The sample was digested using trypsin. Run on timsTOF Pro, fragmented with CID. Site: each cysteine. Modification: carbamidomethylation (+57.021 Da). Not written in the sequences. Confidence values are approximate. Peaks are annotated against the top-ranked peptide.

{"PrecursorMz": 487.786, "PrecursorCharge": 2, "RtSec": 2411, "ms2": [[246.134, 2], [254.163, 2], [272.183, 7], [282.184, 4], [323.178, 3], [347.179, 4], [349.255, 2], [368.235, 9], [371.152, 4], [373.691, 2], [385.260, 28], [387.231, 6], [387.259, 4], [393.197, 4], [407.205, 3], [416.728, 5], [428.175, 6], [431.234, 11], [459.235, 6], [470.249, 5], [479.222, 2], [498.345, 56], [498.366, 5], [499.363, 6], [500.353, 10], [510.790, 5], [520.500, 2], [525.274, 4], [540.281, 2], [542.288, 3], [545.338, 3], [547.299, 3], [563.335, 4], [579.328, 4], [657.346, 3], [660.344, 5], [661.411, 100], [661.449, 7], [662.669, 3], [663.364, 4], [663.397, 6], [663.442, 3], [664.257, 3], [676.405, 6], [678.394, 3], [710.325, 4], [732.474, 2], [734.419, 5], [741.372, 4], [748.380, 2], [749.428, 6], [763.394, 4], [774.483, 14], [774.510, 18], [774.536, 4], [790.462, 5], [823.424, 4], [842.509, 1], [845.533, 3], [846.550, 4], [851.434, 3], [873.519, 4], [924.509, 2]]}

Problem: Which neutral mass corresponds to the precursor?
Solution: With 1.00728 as the proton mass, (m/z − 1.00728) × 2 = 973.557 Da.

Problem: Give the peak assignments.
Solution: 385.26 = y3 +IPR, 498.35 = y4 +L, 661.41 = y5 +Y, 845.53 = y7 +AI, 254.16 = y2-H2O, 368.24 = y3-NH3

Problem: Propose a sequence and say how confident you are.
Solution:
* EAIYLIPR 99%